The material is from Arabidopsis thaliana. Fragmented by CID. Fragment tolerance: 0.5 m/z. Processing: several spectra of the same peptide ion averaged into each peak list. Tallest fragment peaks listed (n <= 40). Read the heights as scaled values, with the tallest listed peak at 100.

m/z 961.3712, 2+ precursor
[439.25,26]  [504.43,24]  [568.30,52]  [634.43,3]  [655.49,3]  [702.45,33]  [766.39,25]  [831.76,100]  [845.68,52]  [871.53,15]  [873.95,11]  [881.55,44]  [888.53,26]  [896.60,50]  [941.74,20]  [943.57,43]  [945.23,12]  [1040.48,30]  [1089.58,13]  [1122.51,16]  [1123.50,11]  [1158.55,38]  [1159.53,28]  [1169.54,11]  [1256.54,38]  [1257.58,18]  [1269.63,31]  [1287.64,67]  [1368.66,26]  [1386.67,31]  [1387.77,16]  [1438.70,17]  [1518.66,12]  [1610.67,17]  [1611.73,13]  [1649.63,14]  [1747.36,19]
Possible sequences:
1) [Dimethyl]-SSHVES[Phospho]EEES[Phospho]ESELK[Dimethyl] (45%)
2) [Dimethyl]-SSHVES[Phospho]EEESES[Phospho]ELK[Dimethyl] (45%)
3) [Dimethyl]-SSHVESEEES[Phospho]ES[Phospho]ELK[Dimethyl] (10%)
The peaks do not settle the modification site.
Peak annotations under the best match: 439.25 (b4), 504.43 (y4), 568.30 (b5), 702.45 (y6-H3PO4), 766.39 (b7-H3PO4), 1040.48 (y8-H2O), 1089.58 (y9-H3PO4), 1122.51 (b9), 1123.50 (b9 isotope), 1169.54 (y9-H2O), 1256.54 (y10-H3PO4), 1257.58 (y10-H3PO4 isotope), 1649.63 (b14-H3PO4)